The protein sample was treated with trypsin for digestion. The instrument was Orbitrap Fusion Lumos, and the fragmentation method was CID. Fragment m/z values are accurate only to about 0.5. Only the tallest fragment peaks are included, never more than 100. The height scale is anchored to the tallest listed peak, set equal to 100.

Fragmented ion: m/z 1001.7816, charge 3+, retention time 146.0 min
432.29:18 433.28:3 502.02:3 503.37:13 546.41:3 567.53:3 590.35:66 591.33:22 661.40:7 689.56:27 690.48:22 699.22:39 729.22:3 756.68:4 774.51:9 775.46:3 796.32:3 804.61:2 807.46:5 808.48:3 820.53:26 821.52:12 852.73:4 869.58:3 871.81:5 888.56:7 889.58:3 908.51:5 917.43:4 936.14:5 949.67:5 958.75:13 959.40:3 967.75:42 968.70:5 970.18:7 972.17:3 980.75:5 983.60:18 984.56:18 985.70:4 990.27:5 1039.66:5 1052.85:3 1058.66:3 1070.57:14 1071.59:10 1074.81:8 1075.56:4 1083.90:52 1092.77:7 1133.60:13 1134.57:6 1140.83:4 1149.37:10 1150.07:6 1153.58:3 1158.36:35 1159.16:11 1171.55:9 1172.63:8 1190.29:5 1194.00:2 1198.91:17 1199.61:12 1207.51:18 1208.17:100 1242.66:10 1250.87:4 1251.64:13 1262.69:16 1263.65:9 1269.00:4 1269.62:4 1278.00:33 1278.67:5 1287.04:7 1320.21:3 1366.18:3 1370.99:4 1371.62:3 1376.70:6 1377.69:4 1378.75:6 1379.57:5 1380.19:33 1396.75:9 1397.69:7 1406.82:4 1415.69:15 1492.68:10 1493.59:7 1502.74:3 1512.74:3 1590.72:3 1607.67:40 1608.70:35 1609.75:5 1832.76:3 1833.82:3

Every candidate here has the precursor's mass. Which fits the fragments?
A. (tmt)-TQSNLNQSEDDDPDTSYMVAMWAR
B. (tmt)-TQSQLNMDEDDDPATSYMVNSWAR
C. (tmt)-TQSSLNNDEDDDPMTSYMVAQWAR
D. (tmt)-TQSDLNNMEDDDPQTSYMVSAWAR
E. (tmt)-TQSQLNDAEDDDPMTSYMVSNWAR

Option D. Number of matched b and y ions: 4 for A, 2 for B, 2 for C, 24 for D and 3 for E.

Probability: 0.99
Peak labels:
y3 +WAR	432.29
y4 +A	503.37
y5 +S	590.35
y7 +MV	820.53
y8 +Y	983.60
y9 +S	1070.57
y10 +T	1171.55
y12 +PQ	1396.75
y12²⁺	699.22
y16²⁺	936.14
y18²⁺ +NM	1058.66
b3 +(tmt)-TQS	546.41
b4 +D	661.40
b5 +L	774.51
b6 +N	888.56
b8 +NM	1133.60
b9 +E	1262.69
b11 +DD	1492.68
b12 +D	1607.67
b14 +PQ	1832.76
b15²⁺ +T	967.75
b18²⁺ +SYM	1158.36
b19²⁺ +V	1207.51
y10-H2O	1153.58
y12-H2O	1378.75
b7-H2O	984.56
b12-NH3	1590.72
b15-H2O²⁺	958.75
y6 or b10²⁺	689.56
y3 M+1	433.28
y5 M+1	591.33
b5 M+1	775.46
y7 M+1	821.52
b6 M+1	889.58
b7-H2O M+1	985.70
y9 M+1	1071.59
b8 M+1	1134.57
y10 M+1	1172.63
b9 M+1	1263.65
y12-H2O M+1	1379.57
y12 M+1	1397.69
b11 M+1	1493.59
b12 M+1	1608.70
b14 M+1	1833.82